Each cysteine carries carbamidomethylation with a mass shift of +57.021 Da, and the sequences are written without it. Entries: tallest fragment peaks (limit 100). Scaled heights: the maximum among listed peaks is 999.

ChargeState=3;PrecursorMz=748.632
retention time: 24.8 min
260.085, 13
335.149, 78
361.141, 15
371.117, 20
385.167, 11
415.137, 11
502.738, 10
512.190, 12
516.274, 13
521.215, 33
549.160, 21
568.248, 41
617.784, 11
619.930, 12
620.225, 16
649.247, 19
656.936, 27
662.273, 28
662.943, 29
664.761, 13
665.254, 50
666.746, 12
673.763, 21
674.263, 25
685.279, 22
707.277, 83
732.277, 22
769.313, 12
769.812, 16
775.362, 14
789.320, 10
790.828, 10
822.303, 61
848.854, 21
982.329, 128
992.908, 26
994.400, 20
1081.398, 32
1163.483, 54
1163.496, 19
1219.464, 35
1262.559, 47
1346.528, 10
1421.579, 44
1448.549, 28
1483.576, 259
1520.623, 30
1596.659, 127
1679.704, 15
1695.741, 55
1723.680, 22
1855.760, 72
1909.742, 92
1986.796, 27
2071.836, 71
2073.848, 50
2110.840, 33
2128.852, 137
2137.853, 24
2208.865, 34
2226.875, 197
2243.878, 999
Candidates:
- DGSECVLHQHVCDGEADCR	confident
Modifications: only the fixed ones
Monoisotopic mass: 2242.8790 Da
Backbone bonds with an ion: 14 of 18
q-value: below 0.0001
Observed mass: 2242.874 Da
Labelled peaks: 2243.878: p, 1483.576: y12, 2128.852: y18, 982.329: y8, 1596.659: y13, 1909.742: b17, 707.277: y6, 335.149: y2, 1855.760: y15, 2071.836: y17, 822.303: y7, 1695.741: y14, 665.254: y11-NH3^2, 1262.559: b11, 2110.840: y18-H2O, 521.215: y4, 1081.398: y9, 662.273: y16^3, 992.908: y16^2, 674.263: y11^2 M+1, 1723.680: b15, 549.160: b5, 673.763: y11^2, 371.117: b4-H2O, 1163.496: b10, 769.812: b13^2 M+1, 260.085: b3, 664.761: y11-H2O^2, 769.313: b13^2, 512.190: int HVCD, 1346.528: y11

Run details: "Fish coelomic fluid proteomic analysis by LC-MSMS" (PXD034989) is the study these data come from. Digestion enzyme: trypsin. Note that the instrument was timsTOF Pro.